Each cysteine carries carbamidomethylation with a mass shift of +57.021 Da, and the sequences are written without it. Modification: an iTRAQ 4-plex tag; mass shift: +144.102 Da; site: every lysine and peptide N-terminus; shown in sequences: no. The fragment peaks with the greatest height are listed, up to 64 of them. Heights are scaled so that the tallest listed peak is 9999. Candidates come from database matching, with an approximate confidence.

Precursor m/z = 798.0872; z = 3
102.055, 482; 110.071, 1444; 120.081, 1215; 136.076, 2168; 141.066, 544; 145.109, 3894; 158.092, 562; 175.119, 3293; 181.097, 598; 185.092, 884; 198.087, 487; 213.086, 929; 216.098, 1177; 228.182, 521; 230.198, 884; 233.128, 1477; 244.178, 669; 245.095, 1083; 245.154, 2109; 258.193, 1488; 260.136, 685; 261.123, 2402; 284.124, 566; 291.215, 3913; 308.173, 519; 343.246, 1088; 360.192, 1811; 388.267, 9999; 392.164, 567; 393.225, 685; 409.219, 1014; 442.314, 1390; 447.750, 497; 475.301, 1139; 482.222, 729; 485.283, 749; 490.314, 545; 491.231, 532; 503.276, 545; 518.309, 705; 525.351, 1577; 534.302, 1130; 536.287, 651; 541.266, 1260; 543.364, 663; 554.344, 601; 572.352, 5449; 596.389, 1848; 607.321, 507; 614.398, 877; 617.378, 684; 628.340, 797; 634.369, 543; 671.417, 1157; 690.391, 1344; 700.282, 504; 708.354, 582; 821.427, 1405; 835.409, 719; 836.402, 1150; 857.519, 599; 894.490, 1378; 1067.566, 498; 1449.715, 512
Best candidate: VVVTAPSPDAPM(+15.99)FVMGVNEK (confidence 99%)
Calculated monoisotopic mass: 2391.2422 Da
Bonds covered: 10 of 19
Protein's organism: Mus musculus
Observed mass: 2391.240 Da
Stretches of unproven order: P6-M12, F13-V14, G16-V17, N18-E19
Peaks accounted for: 291.215 = y1+, 534.302 = y3+, 690.391 = y5+, 821.427 = y6+, 1067.566 = y8+, 244.178 = b1+, 343.246 = b2+, 442.314 = b3+, 543.364 = b4+, 614.398 = b5+, 525.351 = b4-H2O+, 596.389 = b5-H2O+, 284.124 = internal-PDA, 392.164 = internal-PM(+15.99)F, 491.231 = internal-PM(+15.99)FV, 102.055 = immonium E, 120.081 = immonium F, 145.109 = tag ion

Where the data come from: Sample source (organism): Mus musculus. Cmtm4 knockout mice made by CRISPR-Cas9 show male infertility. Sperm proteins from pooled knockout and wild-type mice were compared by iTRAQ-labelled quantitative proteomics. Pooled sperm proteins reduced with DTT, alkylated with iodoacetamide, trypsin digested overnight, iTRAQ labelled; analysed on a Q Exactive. Recorded for this sample: material: sperm; itraq mix: Cmtm4 knockout and wild type. Cleavage enzyme: trypsin. Analysis was carried out on Q Exactive.